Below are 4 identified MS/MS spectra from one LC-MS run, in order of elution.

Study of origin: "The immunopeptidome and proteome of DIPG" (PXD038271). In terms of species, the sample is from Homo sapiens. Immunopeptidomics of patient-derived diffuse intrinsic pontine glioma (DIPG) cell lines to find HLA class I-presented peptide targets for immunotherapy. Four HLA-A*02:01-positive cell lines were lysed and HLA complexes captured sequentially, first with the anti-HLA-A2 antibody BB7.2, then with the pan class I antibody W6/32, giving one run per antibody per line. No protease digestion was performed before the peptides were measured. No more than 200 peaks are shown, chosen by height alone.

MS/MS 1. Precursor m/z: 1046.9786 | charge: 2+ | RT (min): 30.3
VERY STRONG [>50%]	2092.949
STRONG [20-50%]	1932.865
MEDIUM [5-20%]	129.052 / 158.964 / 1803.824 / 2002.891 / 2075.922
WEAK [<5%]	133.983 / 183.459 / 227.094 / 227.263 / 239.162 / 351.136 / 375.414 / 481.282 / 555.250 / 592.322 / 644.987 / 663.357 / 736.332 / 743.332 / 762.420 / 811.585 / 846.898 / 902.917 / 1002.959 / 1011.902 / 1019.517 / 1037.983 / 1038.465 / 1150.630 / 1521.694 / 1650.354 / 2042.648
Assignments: 555.250 = y5; 743.332 = y7 +TS; 592.322 = b6; 663.357 = b7 +A; 762.420 = b8 +V; 1019.517 = b10 +QE; 1803.824 = b17; 1932.865 = b18 +E; 1521.694 = b15-17; 1037.983 = prec-18(2+); 1038.465 = prec-17(2+); 2092.949 = prec
Ranking:
#1 GVLQGHAVQETDDTSHQEAA - 0.90

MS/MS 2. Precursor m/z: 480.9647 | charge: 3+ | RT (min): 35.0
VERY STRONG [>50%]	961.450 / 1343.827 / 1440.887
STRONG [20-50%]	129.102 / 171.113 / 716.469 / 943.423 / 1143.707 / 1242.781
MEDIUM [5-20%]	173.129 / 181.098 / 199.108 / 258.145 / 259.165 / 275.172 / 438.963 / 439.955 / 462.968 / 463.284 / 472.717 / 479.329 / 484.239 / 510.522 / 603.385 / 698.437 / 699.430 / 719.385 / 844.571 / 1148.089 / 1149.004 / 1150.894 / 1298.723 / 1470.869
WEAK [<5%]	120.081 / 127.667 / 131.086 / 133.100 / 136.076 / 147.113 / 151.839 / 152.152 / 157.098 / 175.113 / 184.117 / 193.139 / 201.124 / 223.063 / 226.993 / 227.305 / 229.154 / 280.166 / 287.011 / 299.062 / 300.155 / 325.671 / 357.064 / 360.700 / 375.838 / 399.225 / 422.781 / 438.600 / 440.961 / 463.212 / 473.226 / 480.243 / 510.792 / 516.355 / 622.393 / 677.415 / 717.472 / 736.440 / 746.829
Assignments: 147.113 = y1 +K; 275.172 = y2 +Q; 516.355 = y4 +KI; 603.385 = y5 +S; 716.469 = y6 +L; 844.571 = y7 +K; 422.781 = y7(2+); 479.329 = y8(2+) +L; 1143.707 = y10 +GE; 1242.781 = y11 +V; 1343.827 = y12 +T; 199.108 = b2 +PT; 484.239 = b5 +VGE; 129.102 = y1-18; 258.145 = y2-17; 181.098 = b2-18; 280.166 = b3-18; 171.113 = a2; 1440.887 = prec; 300.155 = internal GEL; 399.225 = internal VGEL; 717.472 = y6 M+1
Ranking:
#1 PTVGELKLSKIQK - 0.99

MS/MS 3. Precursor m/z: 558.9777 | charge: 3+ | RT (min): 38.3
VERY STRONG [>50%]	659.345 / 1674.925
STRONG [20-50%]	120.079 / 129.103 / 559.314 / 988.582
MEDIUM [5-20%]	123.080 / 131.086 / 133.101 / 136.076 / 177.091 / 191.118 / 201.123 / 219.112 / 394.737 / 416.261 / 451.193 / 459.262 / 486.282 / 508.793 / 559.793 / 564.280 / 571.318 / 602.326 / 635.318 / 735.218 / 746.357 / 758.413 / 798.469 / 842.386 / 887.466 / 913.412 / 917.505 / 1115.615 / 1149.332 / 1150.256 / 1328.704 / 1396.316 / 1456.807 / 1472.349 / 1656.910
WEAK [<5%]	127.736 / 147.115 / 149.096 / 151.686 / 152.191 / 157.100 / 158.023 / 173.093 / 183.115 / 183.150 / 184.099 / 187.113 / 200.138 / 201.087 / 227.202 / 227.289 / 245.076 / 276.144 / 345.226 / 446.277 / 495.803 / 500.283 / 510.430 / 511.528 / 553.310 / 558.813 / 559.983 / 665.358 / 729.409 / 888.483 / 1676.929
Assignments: 345.226 = y3 +LGR; 416.261 = y4 +A; 602.326 = y6 +GE; 659.345 = y7 +G; 758.413 = y8 +V; 887.466 = y9 +E; 1328.704 = y13; 1456.807 = y14 +K; 219.112 = b2 +FA; 446.277 = b4 +KV; 394.737 = b7(2+) +KVD; 917.505 = b8 +E; 459.262 = b8(2+); 508.793 = b9(2+) +V; 500.283 = b9-17(2+); 191.118 = a2; 553.310 = prec-17(3+); 1674.925 = prec; 173.093 = internal EA-28; 200.138 = internal AK; 201.087 = internal EA; 245.076 = internal DE; 120.079 = Imm-F
Ranking:
#1 FAKVKVDEVGGEALGR - 0.99

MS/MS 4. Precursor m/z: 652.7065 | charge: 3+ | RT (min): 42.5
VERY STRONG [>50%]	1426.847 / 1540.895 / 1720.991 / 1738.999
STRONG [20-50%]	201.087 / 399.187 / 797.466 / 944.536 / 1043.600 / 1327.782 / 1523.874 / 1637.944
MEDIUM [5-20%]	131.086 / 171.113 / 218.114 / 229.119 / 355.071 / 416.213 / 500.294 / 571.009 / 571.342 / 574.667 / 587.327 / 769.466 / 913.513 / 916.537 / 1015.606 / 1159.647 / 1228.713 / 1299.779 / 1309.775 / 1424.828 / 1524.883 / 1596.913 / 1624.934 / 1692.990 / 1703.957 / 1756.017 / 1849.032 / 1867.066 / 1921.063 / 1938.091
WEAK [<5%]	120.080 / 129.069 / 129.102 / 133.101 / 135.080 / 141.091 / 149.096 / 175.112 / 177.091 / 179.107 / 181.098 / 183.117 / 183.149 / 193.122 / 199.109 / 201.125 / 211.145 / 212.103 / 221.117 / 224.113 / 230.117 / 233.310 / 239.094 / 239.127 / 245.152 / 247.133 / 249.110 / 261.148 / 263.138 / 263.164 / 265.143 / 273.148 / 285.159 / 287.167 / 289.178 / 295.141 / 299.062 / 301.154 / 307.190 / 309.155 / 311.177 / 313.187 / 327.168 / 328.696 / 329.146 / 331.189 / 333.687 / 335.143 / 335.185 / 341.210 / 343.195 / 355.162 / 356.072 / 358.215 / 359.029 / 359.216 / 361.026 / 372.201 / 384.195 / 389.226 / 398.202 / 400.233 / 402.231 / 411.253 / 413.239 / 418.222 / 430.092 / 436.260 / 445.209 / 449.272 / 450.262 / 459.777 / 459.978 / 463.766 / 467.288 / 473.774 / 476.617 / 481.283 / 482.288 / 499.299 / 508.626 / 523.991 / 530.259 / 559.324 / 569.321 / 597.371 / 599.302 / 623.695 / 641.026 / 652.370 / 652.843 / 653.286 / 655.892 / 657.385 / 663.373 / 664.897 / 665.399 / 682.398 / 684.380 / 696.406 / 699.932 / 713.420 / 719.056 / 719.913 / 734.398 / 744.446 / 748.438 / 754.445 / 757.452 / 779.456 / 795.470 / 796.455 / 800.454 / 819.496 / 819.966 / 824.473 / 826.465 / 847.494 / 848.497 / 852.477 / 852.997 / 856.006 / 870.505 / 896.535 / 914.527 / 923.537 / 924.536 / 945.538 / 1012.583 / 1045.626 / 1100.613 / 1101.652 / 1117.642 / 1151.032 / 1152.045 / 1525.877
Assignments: 218.114 = y2 +QA; 416.213 = y4 +PT; 530.259 = y5 +N; 913.513 = y9; 1012.583 = y10 +V; 1159.647 = y11 +F; 372.201 = b3 +RNT; 500.294 = b4 +K; 587.327 = b5 +S; 684.380 = b6 +P; 797.466 = b7 +L; 944.536 = b8 +F; 1043.600 = b9 +V; 1100.613 = b10 +G; 1228.713 = b11 +K; 1327.782 = b12 +V; 1426.847 = b13 +V; 1540.895 = b14 +N; 1637.944 = b15 +P; 1738.999 = b16 +T; 1867.066 = b17 +Q; 201.087 = y2-17; 301.154 = y3-18; 398.202 = y4-18; 399.187 = y4-17; 719.913 = y14-18(2+); 569.321 = b5-18; 285.159 = b5-18(2+); 333.687 = b6-18(2+); 779.456 = b7-18; 463.766 = b8-18(2+); 1309.775 = b12-18; 655.892 = b12-17(2+); 1523.874 = b14-17; 1720.991 = b16-18; 1849.032 = b17-18; 769.466 = a7; 916.537 = a8; 1015.606 = a9; 171.113 = internal PT-28; 181.098 = internal PT-18; 183.149 = internal PL-28; 199.109 = internal PT; 211.145 = internal PL; 212.103 = internal NP; 309.155 = internal PTQ-18; 313.187 = internal KSP; 327.168 = internal PTQ; 358.215 = internal PLF; 120.080 = Imm-F; 359.216 = internal PLF M+1; 945.538 = b8 M+1; 1524.883 = b14-17 M+1; 1525.877 = b14-17 M+2
Ranking:
#1 RNTKSPLFVGKVVNPTQA - 0.99